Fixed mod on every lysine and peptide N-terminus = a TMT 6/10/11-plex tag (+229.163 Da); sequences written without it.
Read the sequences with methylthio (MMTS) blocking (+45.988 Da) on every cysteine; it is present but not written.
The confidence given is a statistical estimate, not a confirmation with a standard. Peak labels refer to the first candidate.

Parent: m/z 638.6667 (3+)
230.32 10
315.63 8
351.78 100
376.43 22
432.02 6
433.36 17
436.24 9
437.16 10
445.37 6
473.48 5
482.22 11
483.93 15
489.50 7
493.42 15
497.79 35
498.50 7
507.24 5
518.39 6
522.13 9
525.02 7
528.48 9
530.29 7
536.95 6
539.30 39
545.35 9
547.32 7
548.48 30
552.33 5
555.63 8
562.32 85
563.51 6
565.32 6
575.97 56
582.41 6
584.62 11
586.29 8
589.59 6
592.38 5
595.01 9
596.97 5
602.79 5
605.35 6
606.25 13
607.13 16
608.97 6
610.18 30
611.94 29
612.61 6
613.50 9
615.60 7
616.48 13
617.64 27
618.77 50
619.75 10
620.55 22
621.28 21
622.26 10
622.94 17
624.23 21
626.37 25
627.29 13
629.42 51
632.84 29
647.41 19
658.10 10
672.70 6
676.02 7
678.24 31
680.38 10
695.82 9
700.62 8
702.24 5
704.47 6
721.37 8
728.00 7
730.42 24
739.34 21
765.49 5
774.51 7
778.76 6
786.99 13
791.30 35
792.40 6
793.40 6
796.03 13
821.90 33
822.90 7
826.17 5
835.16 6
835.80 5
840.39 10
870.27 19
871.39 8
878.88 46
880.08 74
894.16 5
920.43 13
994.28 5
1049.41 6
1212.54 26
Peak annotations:
- 437.16: y3
- 621.28: y5
- 678.24: y6
- 791.30: y7
- 920.43: y8
- 1049.41: y9
- 1212.54: y10
- 607.13: y10^2
- 351.78: b2^2
- 433.36: b3^2
- 497.79: b4^2
- 562.32: b5^2
- 618.77: b6^2
- 647.41: b7^2
- 695.82: b8^2
- 739.34: b9^2
- 796.03: b10^2
- 870.27: b11^2
- 507.24: y4-NH3
- 730.42: b9-H2O^2
- 786.99: b10-H2O^2
- 632.84: p-H2O^3
- 622.26: y5 iso1
- 792.40: y7 iso1
Top hit: KDYEEIGPSICR, 99%
Modifications: only the fixed ones
Formula: C77[13C]8H138N18[15N]2O25S2
Error: -0.5 ppm
Matched intensity: 38%
Cleavages seen: 10 of 11
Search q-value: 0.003
Protein: Actin-related protein 3 (ACTR3, P61158)

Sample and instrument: Species sampled: Homo sapiens. The digest was prepared with trypsin. Fragmentation by CID; spectra measured on Orbitrap Fusion Lumos. Fragment m/z values are accurate only to about 0.5.